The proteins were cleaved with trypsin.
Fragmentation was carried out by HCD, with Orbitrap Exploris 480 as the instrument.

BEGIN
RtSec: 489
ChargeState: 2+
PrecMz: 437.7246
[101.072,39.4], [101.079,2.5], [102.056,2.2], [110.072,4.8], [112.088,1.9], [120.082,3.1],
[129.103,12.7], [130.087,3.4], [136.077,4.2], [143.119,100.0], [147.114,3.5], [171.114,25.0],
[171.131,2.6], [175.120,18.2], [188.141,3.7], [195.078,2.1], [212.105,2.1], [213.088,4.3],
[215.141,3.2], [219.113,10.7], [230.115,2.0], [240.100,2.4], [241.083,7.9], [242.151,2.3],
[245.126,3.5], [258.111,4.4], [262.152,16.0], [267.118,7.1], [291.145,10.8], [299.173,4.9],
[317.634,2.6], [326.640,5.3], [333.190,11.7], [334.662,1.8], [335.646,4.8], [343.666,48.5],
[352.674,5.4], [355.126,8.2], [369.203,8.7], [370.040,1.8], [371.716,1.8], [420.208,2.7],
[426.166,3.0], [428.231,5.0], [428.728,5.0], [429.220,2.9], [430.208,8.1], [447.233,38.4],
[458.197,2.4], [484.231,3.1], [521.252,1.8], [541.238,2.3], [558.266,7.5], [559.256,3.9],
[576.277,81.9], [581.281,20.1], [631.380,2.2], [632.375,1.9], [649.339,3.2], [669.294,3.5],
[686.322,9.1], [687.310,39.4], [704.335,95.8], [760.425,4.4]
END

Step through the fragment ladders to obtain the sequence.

For the precursor at m/z 437.7246 in charge state 2+, the neutral mass is 873.435 Da.

y series read C-terminus first; origin at water plus a proton (19.018):
y1 175.120: +156.102 = R
y2 262.152: +87.032 = S
y3 333.190: +71.038 = A
y4 447.233: +114.043 = N
y5 576.277: +129.044 = E
y6 704.335: +128.058 = Q
From the final y ion to the whole peptide (MH+): 170.11 = maybe A + V, or G + L/I; order not shown

b series (read from the N-terminus; start 1.007, a proton):
b2 171.114: +170.107 = maybe A + V, or G + L/I; order not shown
b3 299.173: +128.059 = Q

The steps fix [gap 170.107]QENASR, where a mass stands for residues that they leave open.

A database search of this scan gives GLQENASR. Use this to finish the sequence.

170.107 = GL (calculated 170.106)
Calculated mass 873.430 Da; observed 873.435 Da.

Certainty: high
Peak labels: y1 +R (175.12), y2 +S (262.15), y3 +A (333.19), y4 +N (447.23), y5 +E (576.28), y6 +Q (704.34), y6²⁺ (352.67), b2 +GL (171.11), b3 +Q (299.17), y2-NH3 (245.13), y4-H2O (429.22), y4-NH3 (430.21), y5-H2O (558.27), y6-H2O (686.32), y6-NH3 (687.31), y6-H2O²⁺ (343.67), a2 (143.12), int QE-CO (230.12), int QE-H2O (240.10), int LQ (242.15), int QE (258.11), immonium Q (101.07), immonium E (102.06), immonium R-NH3 (112.09)